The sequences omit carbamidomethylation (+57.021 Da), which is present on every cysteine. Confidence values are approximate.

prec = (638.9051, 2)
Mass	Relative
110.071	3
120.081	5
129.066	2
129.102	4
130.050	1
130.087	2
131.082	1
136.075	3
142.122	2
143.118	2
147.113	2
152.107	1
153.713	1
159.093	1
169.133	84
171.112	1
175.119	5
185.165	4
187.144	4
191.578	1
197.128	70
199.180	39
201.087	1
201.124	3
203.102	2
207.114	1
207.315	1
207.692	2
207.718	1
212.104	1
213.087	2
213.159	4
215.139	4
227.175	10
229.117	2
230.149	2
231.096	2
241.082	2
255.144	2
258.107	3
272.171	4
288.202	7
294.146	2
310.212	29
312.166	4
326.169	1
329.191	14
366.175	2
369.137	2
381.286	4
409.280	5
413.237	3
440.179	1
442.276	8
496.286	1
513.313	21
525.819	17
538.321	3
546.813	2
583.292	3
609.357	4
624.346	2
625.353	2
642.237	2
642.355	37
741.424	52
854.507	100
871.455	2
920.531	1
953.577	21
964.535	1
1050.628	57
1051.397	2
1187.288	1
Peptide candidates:
#1 IIPVLVEALGPR - secure, 99%
Chemical formula: C60H105N15O15 | Calculated mass: 1275.7915 Da | Share of listed intensity explained: 87% | Bonds covered: 10 of 11 | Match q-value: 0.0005
Ion assignments:
y8+	854.51
internal PV-CO	169.13
internal PV	197.13
y10+	1050.63
y7+	741.42
a2+	199.18
y6+	642.36
internal IPV	310.21
y9+	953.58
y5+	513.31
y10++	525.82
y3+	329.19
b2+	227.18
y4+	442.28
internal PVLV	409.28
y1+	175.12
internal VL-CO	185.17
y2+	272.17
y3-NH3+	312.17
internal PVLVEA	609.36
internal VL	213.16
internal PVLVE	538.32
internal LVEA	413.24
internal VE-CO	201.12
y2-NH3+	255.14
internal VE	229.12
y6-H2O+	624.35
internal LG-CO	143.12
internal EA	201.09
internal LG	171.11
y5-NH3+	496.29

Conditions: Proteins were proteolysed with trypsin. Which instrument and fragmentation? Q Exactive and HCD.